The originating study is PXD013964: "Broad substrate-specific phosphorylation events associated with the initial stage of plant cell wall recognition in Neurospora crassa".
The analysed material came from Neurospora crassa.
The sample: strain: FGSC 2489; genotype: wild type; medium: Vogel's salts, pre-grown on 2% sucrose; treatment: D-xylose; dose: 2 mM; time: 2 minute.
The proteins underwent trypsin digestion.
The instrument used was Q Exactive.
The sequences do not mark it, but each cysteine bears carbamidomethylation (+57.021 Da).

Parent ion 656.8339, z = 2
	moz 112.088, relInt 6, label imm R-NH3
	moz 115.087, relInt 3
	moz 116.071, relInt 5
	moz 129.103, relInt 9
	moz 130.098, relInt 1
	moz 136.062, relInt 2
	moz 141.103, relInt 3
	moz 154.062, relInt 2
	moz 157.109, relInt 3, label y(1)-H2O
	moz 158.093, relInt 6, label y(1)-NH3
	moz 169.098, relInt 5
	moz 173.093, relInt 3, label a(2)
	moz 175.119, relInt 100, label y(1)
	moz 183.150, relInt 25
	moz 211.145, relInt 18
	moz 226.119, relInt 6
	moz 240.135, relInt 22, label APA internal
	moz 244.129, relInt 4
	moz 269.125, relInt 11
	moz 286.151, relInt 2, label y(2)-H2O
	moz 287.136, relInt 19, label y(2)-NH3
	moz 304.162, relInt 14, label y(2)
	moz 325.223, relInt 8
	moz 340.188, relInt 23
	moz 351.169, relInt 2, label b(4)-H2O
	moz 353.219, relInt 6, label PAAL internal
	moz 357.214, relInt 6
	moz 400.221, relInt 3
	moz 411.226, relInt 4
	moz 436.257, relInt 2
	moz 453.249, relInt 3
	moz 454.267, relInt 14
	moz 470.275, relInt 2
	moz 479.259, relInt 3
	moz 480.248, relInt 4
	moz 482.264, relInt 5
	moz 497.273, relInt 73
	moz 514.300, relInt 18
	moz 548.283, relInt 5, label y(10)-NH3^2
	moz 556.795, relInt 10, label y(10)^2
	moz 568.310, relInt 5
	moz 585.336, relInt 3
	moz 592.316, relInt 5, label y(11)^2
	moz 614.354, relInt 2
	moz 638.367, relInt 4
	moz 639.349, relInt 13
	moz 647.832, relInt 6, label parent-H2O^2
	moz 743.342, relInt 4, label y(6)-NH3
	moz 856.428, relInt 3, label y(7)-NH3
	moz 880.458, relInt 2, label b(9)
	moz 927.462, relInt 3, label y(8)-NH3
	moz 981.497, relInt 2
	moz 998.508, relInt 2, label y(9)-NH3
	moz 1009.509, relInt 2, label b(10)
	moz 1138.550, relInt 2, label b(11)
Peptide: EAPAALGNREER
Confidence: very likely, 90%
Mods: none
Monoisotopic mass: 1311.6531 Da
Precursor error: +0.1 ppm
Explained intensity: 44%
Bonds covered: 5 of 11
Order not shown by the fragments: P3-R9